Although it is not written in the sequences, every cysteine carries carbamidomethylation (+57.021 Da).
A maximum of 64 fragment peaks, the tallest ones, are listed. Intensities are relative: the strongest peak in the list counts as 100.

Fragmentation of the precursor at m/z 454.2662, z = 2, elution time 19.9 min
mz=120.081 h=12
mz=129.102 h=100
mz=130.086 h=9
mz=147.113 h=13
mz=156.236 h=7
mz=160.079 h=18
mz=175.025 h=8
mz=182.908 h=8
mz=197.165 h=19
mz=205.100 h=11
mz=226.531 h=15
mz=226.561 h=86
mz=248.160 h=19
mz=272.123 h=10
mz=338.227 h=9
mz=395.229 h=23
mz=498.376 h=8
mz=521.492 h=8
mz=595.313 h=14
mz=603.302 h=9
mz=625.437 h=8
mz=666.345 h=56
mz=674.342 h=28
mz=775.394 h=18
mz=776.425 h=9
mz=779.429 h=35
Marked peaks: immonium F (120.081) | y1-H2O (129.102) | y1-NH3 (130.086) | y1 (147.113) | y2 (248.160) | int AAE (272.123) | y3 (395.229) | y5 (595.313) | y6 (666.345) | y7 (779.429)
Top hit: KIAAEFTK
Estimated probability: 99%
Chemical formula: C42H70N10O12
From protein: ABC-type sugar transport system, periplasmic component (Ferpe_0452, H9UAP9)
Residues: 38-45
Measured neutral mass: 906.518 Da
Residues whose order the peaks leave open: A4-E5

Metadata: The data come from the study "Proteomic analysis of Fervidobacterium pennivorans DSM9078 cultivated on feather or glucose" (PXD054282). Taxon: Fervidobacterium pennivorans DSM 9078. Experimental condition: strain: DSM 9078; genome: CP003260. Proteolysis was carried out with trypsin. Note that the instrument was Orbitrap Exploris 480.